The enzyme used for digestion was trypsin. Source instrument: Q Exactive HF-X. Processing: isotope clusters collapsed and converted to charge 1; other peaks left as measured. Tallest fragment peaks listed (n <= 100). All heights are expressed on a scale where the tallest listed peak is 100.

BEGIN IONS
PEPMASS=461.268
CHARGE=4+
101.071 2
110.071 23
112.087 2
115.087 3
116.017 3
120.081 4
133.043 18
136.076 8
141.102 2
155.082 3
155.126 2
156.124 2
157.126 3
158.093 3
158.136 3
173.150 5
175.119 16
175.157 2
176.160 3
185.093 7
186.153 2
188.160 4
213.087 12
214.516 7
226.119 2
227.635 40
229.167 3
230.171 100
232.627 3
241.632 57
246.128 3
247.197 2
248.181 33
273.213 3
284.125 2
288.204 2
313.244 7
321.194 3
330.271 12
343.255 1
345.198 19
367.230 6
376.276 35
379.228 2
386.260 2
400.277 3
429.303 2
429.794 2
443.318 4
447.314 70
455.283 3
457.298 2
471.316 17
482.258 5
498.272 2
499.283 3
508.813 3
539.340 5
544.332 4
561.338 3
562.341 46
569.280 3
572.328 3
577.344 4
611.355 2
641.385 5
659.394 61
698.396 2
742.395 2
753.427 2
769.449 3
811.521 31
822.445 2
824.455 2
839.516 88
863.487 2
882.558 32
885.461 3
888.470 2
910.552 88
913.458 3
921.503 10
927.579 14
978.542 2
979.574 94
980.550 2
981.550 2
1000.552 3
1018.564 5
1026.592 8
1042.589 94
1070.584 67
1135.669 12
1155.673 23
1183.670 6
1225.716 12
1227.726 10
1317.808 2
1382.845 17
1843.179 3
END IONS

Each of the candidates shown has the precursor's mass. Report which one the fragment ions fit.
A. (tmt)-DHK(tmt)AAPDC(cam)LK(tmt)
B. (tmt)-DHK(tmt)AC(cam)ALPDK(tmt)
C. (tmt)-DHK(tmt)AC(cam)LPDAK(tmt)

Answer: C, (tmt)-DHK(tmt)AC(cam)LPDAK(tmt).

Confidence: 99%
What each peak is:
  230.171 cleaved tag
  1042.589 a5
  839.516 b3
  910.552 b4
  447.314 y2
  1070.584 b5
  659.394 y4
  241.632 b2^2
  562.341 y3
  376.276 y1
  882.558 a4
  811.521 a3
  110.071 imm(H)
  1155.673 a6
  345.198 b1
  133.043 imm(C(cam))
  213.087 int(PD)
  185.093 int(PD-CO)
  1183.670 b6
  641.385 y4-H2O
  482.258 b2
  544.332 y3-H2O
  321.194 y4-H2O^2
  232.627 b2-H2O^2
  429.303 y2-H2O
  284.125 int(PDA)